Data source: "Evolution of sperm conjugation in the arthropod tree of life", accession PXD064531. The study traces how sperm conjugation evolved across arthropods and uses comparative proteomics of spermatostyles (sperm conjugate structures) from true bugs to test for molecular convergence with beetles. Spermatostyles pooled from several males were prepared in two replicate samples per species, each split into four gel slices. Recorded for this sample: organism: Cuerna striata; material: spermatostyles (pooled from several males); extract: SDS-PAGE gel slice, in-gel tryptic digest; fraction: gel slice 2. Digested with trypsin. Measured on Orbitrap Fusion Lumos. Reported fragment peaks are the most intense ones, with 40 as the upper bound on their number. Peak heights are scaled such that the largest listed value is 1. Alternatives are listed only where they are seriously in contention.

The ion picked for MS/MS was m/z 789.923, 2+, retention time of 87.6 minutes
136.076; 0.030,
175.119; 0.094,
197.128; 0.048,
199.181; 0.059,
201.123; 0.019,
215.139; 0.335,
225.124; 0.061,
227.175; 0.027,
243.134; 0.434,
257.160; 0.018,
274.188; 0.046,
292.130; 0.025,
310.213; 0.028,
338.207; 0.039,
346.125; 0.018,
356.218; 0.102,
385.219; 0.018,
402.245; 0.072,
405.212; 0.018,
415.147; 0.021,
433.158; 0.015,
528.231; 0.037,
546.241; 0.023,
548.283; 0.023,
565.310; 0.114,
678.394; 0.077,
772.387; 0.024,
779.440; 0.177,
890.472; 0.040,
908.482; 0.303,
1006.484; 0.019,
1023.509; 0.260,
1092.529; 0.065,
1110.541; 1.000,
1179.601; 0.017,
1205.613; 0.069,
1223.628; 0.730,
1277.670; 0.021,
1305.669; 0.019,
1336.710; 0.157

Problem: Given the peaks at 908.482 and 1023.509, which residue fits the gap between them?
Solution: Gap of 115.027 observed, consistent with residue mass 115.027 for aspartate (D).

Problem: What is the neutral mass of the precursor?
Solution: The expression (m/z − 1.00728) × 2 evaluates to 1577.831 Da.

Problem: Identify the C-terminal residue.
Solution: Arginine, R.

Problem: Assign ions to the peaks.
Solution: 175.119 y1, 274.188 y2, 402.245 y3, 565.310 y4, 678.394 y5, 779.440 y6, 908.482 y7, 1023.509 y8, 1110.541 y9, 1223.628 y10, 1336.710 y11, 243.134 b2, 356.218 b3, 257.160 y2-NH3, 385.219 y3-NH3, 548.283 y4-NH3, 890.472 y7-H2O, 1006.484 y8-NH3, 1092.529 y9-H2O, 1205.613 y10-H2O, 225.124 b2-H2O, 338.207 b3-H2O, 215.139 a2, 199.181 internal-LI-CO, 201.123 internal-LS, 227.175 internal-LI, 292.130 internal-YQ, 346.125 internal-DET, 405.212 internal-LYQ, 433.158 internal-SDET, 136.076 Imm-Y

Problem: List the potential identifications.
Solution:
1) ELILSDETLYQVR - confident

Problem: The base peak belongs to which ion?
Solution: m/z 1110.541 is due to y9, that is, the last 9 residues (SDETLYQVR), charge 1+.

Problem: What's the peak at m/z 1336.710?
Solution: It is y11 at m/z 1336.710: the last 11 residues (ILSDETLYQVR), charge 1+.

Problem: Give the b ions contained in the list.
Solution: b2 and b3.

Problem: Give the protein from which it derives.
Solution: Phosphotransferase (g.27757, A0A1B6F4G1, Cuerna arida), residues 54 to 66 (other genes whose proteins hold it: 3).